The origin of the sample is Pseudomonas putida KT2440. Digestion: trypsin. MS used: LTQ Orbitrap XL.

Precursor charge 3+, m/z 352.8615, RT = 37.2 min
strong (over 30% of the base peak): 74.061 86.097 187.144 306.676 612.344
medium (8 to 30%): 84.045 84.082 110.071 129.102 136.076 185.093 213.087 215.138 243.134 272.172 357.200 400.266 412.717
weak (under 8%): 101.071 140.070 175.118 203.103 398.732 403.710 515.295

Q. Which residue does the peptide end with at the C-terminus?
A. R, arginine.

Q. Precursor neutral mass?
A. Taking the proton mass 1.00728 off the m/z and then multiplying by 3 gives 1055.563 Da.

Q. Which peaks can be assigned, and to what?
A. [(175.118, "y1+ +R"), (272.172, "y2+ +P"), (400.266, "y3+ +K"), (515.295, "y4+ +D"), (612.344, "y5+ +P"), (306.676, "y5++"), (357.200, "y6++ +T"), (215.138, "b2+ +TL"), (412.717, "y7-H2O++"), (74.061, "a1+"), (187.144, "a2+"), (185.093, "internal PD-CO"), (213.087, "internal PD"), (243.134, "internal LE"), (84.045, "immonium E-H2O"), (84.082, "immonium K-NH3"), (86.097, "immonium L/I")]

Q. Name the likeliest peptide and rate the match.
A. TLETPDKPR (very strong)

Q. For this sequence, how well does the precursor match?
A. The calculated m/z is 352.8610, so the error is +1.5 ppm.